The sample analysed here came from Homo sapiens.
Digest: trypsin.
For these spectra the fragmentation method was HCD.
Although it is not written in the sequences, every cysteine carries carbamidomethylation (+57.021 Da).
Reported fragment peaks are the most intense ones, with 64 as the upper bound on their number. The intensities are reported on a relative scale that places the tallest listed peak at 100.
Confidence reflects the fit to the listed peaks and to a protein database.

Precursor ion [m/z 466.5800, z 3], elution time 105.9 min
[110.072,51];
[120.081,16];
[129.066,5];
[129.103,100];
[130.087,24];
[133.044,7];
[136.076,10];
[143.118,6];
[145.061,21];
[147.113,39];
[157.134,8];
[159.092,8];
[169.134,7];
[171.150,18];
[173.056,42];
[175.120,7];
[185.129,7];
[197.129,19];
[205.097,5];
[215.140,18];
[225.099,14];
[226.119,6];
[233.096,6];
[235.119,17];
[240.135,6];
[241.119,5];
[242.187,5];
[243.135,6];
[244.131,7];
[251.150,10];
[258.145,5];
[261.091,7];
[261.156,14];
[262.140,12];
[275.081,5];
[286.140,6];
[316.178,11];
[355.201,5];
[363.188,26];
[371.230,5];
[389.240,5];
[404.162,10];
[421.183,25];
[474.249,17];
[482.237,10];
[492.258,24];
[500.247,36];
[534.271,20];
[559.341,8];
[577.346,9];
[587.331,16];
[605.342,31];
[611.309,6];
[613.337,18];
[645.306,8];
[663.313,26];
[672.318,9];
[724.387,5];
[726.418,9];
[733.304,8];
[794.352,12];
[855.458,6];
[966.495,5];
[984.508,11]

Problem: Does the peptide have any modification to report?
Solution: Yes, the peptide is modified: carbamylation on the N-terminus.

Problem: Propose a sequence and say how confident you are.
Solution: [Carbamyl]-EIKEELLHSEK
Conf.: very strong, 99%

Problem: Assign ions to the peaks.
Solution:
147.11 y1
363.19 y3
500.25 y4
613.34 y5
726.42 y6
855.46 y7
984.51 y8
173.06 b1
286.14 b2
672.32 b5
129.10 y1-18
130.09 y1-17
482.24 y4-18
355.20 y6-17^2
966.50 y8-18
145.06 a1
258.15 a2
371.23 internal IKE
110.07 Imm-H

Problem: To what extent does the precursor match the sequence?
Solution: Calculated m/z: 466.5805; error: -1.2 ppm.

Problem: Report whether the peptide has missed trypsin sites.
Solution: Yes, 1: after K3.

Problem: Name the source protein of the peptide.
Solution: Probable ATP-dependent RNA helicase DDX56 (DDX56, Q9NY93), residues 449 to 459.